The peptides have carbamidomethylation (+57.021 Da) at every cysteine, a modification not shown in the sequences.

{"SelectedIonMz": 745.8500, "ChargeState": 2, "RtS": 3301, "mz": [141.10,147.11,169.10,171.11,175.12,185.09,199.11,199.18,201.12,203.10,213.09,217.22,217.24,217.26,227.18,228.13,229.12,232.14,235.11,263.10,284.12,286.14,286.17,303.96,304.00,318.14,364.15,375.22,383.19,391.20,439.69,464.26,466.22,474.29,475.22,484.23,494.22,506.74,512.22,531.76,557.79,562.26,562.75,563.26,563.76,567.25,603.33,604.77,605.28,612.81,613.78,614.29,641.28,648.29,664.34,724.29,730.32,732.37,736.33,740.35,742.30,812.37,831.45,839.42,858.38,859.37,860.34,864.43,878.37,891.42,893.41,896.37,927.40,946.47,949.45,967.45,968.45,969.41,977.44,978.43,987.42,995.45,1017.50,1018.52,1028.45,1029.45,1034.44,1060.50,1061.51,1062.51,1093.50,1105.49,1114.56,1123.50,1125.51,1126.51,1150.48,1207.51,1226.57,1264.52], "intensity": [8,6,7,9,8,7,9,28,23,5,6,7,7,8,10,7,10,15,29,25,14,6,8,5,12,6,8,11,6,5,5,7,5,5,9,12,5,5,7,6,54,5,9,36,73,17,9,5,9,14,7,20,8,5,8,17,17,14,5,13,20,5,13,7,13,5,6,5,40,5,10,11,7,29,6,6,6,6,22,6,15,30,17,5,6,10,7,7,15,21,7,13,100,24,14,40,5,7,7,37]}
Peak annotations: 175.12 (y1) | 232.14 (y2) | 567.25 (y5) | 730.32 (y6) | 858.38 (y7) | 987.42 (y8) | 1150.48 (y9) | 1207.51 (y10) | 1264.52 (y11) | 227.18 (b2) | 969.41 (y8-18) | 199.18 (a2)
Proposed peptide: LLGGYEQYGYDGR (99%)
Formula: C67H95N17O22
Explained intensity: 13%
Observed mass: 1489.685 Da
Stretches of unproven order: G9-D11
Probable co-eluting peptide: ETGTEHSPGVQPADVEEVVEK (3+), giving 147.11 (y1) | 375.22 (y3) | 474.29 (y4) | 603.33 (y5) | 732.37 (y6) | 742.30 (b7) | 831.45 (y7) | 946.47 (y8) | 995.45 (b10) | 1114.56 (y10) | 1123.50 (b11)

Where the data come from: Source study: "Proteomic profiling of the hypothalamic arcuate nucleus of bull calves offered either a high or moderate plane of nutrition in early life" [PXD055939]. The sample comes from Bos taurus. Sample details: material: hypothalamic arcuate nucleus. Digestion protease: trypsin. The instrument in this experiment was Q Exactive HF; ions were fragmented by HCD.